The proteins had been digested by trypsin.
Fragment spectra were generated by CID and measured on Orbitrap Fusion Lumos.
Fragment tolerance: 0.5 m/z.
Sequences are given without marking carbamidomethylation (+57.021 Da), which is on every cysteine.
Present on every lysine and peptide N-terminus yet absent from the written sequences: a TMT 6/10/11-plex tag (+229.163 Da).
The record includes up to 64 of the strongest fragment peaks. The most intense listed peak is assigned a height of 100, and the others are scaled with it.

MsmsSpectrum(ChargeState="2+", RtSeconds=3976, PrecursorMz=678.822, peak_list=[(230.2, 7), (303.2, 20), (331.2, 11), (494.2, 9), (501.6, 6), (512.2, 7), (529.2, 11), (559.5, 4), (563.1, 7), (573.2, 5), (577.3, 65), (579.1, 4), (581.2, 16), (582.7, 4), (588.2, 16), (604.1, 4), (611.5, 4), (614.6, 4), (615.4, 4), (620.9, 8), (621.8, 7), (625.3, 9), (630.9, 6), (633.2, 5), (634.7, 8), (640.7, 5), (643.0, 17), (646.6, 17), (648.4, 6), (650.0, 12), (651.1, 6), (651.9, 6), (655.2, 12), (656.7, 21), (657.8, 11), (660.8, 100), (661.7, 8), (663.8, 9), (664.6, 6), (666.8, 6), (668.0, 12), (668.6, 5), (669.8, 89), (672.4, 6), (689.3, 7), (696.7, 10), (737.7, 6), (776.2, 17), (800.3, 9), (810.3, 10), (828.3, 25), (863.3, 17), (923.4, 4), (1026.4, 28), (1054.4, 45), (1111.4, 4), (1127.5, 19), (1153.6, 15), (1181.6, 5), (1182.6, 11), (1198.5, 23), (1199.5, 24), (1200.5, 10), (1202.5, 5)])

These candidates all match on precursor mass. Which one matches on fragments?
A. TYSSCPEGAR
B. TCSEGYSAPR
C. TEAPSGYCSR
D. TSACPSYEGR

A. Matched b and y ions: 14 for A, 4 for B, 3 for C and 4 for D.

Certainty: 0.99
Peak assignments: y5 at 529.2, y6 at 689.3, y7 at 776.2, y8 at 863.3, y9 at 1026.4, b1 at 331.2, b2 at 494.2, b3 at 581.2, b5 at 828.3, b7 at 1054.4, b8 at 1111.4, b9 at 1182.6, y5-NH3 at 512.2, b3-H2O at 563.1, b5-H2O at 810.3, a5 at 800.3, y3 or a1 at 303.2, parent-H2O++ at 669.8